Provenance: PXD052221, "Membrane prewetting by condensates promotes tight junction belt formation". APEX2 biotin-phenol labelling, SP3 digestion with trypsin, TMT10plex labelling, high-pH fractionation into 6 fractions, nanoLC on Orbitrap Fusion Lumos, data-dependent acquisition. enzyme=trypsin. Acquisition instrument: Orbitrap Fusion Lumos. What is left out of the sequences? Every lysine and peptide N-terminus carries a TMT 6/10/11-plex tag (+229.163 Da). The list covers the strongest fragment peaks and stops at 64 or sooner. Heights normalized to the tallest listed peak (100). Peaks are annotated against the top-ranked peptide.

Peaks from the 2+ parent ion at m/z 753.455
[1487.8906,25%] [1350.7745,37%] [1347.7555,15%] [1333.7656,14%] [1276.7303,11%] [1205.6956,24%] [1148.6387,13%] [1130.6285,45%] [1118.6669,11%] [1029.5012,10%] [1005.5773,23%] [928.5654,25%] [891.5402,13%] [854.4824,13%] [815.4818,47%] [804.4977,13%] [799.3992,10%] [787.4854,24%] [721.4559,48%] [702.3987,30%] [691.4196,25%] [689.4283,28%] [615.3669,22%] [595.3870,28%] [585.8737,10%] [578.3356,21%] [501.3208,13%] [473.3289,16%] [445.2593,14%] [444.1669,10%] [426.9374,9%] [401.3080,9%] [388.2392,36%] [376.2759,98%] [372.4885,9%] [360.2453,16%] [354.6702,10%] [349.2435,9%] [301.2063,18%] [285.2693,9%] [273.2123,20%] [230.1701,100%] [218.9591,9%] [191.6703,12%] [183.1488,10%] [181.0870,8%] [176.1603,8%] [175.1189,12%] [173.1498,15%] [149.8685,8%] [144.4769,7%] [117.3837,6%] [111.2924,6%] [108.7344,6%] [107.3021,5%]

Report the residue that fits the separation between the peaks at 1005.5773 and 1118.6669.
The distance between the peaks is 113.0896, which fits the residue mass of leucine or isoleucine (L/I), 113.0841.

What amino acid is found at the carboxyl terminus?
The residue is lysine (K).

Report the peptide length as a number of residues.
Residues: 10.

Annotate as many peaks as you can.
230.17 → tag ion
273.21 → a1
301.21 → b1
360.25 → a2
376.28 → y1
388.24 → b2
473.33 → a3
501.32 → b3
578.34 → y3
615.37 → b4
691.42 → y4
702.40 → b5
787.49 → a6
804.50 → y5
815.48 → b6
891.54 → y6
928.57 → b7
1005.58 → y7
1118.67 → y8
1130.63 → b9
1205.70 → y9

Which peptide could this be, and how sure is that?
- ASINSLLSDK, good, 90%

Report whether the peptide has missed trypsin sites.
Zero missed sites.